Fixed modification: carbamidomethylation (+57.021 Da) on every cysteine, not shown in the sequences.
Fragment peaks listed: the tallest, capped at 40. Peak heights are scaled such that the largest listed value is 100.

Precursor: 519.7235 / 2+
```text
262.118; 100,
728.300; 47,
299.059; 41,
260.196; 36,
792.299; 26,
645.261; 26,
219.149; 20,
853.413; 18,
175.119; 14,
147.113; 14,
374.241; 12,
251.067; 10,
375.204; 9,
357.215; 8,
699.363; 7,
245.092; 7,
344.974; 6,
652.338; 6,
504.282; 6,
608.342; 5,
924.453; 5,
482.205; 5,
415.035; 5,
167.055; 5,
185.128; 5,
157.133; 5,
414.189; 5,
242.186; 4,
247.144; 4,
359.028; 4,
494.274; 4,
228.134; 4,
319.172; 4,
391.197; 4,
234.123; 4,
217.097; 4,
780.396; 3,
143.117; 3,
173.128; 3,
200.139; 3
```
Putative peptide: FVM[Oxidation]YM[Dioxidation]GSR
Reliability: 90%
PTMs: oxidation on M3 and dioxidation on M5; Formula: C44H67N11O14S2; Mass error: +1.4 ppm; Share of listed intensity explained: 29%; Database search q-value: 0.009; Source protein: Laminin subunit alpha-5 (LAMA5, O15230); Location: 2781-2788; Species: Homo sapiens; Observed mass: 1037.432 Da
Ions assigned:
  175.119 y1
  219.149 a2
  247.144 b2
  319.172 y3
  482.205 y4
  645.261 y5
  728.300 y6-CH4SO
  792.299 y6

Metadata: Organism(s): Homo sapiens. Experimental condition: material: laser-microdissected glomeruli (FFPE kidney biopsy); clinical group: dense deposit disease. The digest was prepared with trypsin.